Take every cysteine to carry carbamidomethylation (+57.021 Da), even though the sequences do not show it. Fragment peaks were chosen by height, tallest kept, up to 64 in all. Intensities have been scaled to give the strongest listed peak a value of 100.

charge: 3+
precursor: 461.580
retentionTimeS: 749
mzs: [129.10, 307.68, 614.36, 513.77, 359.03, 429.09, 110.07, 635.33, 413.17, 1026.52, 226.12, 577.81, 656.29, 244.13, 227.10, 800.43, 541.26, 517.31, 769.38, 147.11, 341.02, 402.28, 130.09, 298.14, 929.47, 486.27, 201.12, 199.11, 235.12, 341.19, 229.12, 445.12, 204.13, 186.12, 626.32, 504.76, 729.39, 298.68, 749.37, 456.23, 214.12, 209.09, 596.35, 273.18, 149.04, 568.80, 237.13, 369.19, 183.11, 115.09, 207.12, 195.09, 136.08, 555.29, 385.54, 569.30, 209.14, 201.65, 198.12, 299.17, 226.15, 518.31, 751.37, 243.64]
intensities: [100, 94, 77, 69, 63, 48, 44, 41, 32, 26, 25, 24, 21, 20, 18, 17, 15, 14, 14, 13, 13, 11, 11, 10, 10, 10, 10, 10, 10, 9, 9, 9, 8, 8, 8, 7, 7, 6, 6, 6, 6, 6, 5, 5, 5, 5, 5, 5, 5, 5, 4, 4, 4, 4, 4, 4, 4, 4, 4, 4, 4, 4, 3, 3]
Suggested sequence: IDKPEADPDRVK
Reliability: 90%
Molecular formula: C59H99N17O21 | Calculated monoisotopic mass: 1381.7201 Da | Explained intensity: 66% | Bonds covered: 10 of 11 | Measured neutral mass: 1381.718 Da
Matched peaks:
- y1-18, 129.10
- y1-17, 130.09
- y1, 147.11
- int. PE-28, 199.11
- a2, 201.12
- y3(2+), 201.65
- int. PE-18, 209.09
- int. KP, 226.15
- int. PE, 227.10
- b2, 229.12
- int. DK, 244.13
- int. PEA, 298.14
- y5-18(2+), 298.68
- y5-17(2+), 299.17
- y5(2+), 307.68
- int. PDR, 369.19
- y10(3+), 385.54
- y3, 402.28
- int. PEAD, 413.17
- y9-18(2+), 504.76
- y9(2+), 513.77
- y4, 517.31
- y4 13C, 518.31
- y10-18(2+), 568.80
- y10-18(2+) 13C, 569.30
- y10(2+), 577.81
- y5, 614.36
- y11-18(2+), 626.32
- y11(2+), 635.33
- y6, 729.39
- b7-18, 751.37
- b7, 769.38
- y7, 800.43
- y8, 929.47
- y9, 1026.52

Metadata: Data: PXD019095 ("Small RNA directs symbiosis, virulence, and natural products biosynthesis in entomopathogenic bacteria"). This one is from Photorhabdus laumondii. For digestion, trypsin was used. Source instrument: Q Exactive.